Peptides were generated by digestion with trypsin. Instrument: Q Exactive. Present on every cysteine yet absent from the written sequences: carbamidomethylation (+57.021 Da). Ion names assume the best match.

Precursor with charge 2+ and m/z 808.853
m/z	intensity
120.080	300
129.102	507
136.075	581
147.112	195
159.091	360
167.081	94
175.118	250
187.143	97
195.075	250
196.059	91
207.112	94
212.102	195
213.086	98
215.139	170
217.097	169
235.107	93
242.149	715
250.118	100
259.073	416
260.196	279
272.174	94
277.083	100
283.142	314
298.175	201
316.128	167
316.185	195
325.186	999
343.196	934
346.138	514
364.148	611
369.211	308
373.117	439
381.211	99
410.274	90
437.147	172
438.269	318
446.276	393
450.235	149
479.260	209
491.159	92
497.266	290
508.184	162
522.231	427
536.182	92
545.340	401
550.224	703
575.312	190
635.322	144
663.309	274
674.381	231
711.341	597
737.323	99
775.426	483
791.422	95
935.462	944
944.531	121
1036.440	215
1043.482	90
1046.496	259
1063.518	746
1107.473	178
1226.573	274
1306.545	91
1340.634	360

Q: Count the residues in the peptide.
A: It has 13 residues.

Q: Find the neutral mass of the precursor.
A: First m/z − 1.00728, then × 2: 1615.691 Da.

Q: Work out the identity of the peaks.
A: y1 at 175.118 | y5 at 545.340 | y6 at 674.381 | y7 at 775.426 | y8 at 935.462 | y9 at 1063.518 | y10 at 1226.573 | y11 at 1340.634 | b2 at 277.083 | y9-NH3 at 1046.496 | b2-CH4SO at 213.086 | b2-H2O at 259.073 | b3-H2O at 373.117 | b4-H2O at 536.182 | imm(Y) at 136.075

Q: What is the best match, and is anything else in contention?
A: EM(ox)NYQCTEGSLLR
Reliability: firm
Could also be: none in contention